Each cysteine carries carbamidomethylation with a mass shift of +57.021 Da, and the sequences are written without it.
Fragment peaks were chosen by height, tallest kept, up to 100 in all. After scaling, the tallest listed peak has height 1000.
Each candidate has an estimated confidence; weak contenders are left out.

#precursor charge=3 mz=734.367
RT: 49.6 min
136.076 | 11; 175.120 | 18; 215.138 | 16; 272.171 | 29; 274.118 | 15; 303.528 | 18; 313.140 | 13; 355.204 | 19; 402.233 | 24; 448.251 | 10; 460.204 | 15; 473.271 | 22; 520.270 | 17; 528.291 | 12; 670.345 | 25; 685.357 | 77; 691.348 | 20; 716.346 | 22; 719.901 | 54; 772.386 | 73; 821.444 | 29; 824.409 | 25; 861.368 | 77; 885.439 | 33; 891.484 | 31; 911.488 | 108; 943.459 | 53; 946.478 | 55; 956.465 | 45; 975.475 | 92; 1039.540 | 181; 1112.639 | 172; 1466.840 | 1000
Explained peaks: 402.233 y4; 473.271 y5; 685.357 y7; 772.386 y8; 1039.540 y11; 520.270 y11^2+; 274.118 b2; 716.346 b6; 136.076 imm. Y
Possible sequences:
#1 SWVSQQYSPVPGISPDAPASK - 0.90
Backbone bonds with an ion: 7 of 20
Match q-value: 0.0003
Organism: Chlamydomonas reinhardtii

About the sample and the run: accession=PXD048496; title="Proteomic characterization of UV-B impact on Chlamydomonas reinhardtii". The specimen is from Chlamydomonas reinhardtii. Conditions of this sample: material: cells, membrane-enriched pellet; treatment: control (UV-B blocked); time: 16 h; medium: High Salt Medium. The proteins underwent trypsin digestion. Instrument of acquisition: Q Exactive HF.